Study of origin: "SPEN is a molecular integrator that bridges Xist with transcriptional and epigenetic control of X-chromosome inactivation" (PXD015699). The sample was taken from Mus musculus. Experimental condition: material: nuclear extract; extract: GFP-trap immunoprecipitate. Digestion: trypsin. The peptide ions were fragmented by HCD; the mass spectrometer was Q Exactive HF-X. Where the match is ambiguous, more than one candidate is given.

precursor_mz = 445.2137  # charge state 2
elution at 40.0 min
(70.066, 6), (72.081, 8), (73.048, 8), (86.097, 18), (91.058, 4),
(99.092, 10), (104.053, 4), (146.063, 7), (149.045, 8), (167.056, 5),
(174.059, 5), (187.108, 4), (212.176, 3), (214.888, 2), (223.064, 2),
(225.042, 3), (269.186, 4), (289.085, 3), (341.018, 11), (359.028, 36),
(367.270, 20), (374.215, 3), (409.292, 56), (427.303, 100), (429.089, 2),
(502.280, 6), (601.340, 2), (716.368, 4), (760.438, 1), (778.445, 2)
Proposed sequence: (+42.01)-MDVQAQR
Reliability: 0.90
Chemical formula: C35H60N12O13S
Theoretical neutral mass: 888.4124 Da
Measured neutral mass: 888.413 Da
Order not shown by the fragments: V3-Q4, A5-R7
Annotation:
(70.066, 6) (unassigned), (72.081, 8) (imm(V)), (73.048, 8) (unassigned), (86.097, 18) (unassigned), (91.058, 4) (unassigned),
(99.092, 10) (unassigned), (104.053, 4) (imm(M)), (146.063, 7) (a1), (149.045, 8) (unassigned), (167.056, 5) (unassigned),
(174.059, 5) (b1), (187.108, 4) (unassigned), (212.176, 3) (unassigned), (214.888, 2) (unassigned), (223.064, 2) (unassigned),
(225.042, 3) (unassigned), (269.186, 4) (unassigned), (289.085, 3) (b2), (341.018, 11) (unassigned), (359.028, 36) (unassigned),
(367.270, 20) (unassigned), (374.215, 3) (y3), (409.292, 56) (unassigned), (427.303, 100) (unassigned), (429.089, 2) (unassigned),
(502.280, 6) (unassigned), (601.340, 2) (y5), (716.368, 4) (y6), (760.438, 1) (unassigned), (778.445, 2) (unassigned)